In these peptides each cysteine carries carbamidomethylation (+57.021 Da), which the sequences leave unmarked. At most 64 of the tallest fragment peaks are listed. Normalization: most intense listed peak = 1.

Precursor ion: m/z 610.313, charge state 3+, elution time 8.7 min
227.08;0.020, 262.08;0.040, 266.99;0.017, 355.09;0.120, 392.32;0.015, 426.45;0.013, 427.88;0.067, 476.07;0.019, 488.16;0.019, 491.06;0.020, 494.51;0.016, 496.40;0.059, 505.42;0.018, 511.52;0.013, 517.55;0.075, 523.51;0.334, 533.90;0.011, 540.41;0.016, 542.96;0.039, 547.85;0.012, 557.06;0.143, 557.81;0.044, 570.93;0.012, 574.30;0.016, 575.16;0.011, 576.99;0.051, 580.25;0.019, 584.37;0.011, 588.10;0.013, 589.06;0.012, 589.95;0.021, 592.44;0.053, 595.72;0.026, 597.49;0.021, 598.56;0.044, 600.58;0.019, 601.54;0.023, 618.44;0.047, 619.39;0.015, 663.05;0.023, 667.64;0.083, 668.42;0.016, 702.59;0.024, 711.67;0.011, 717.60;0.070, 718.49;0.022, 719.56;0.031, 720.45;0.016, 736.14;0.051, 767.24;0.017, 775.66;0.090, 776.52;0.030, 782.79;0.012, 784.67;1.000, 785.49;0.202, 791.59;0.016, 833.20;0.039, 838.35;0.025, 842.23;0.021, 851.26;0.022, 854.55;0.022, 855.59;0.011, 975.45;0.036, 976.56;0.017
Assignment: TCPHGREHHVILSGTK
Probability correct: 99%
Mods: only the fixed ones
Formula: C77H125N27O23S
Backbone bonds with an ion: 10 of 15
From protein: Sulfate adenylyltransferase (sat, O34764)
Ions assigned:
ion	m/z
y(6)	618.44
y(7)	717.60
y(8)	854.55
y(8)^2	427.88
y(12)^2	667.64
y(13)^2	736.14
y(14)^2	784.67
y(14)^3	523.51
b(2)	262.08
b(6)^2	355.09
b(7)	838.35
b(8)	975.45
b(9)^2	557.06
b(11)^2	663.05
b(12)^2	719.56
y(14)-H2O^2	775.66
y(6) iso1	619.39
y(7) iso1	718.49
y(8) iso1	855.59
b(8) iso1	976.56

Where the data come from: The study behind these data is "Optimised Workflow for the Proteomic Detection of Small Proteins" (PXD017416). The sample derives from Bacillus subtilis subsp. subtilis str. 168. Conditions of this sample: strain: 168 trp+; material: cells (intracellular proteins); extract: Lys-C digest; method: LTQ Orbitrap Elite, CID. Acquired with CID fragmentation. Fragments were measured at unit resolution, so match them within 0.5 m/z.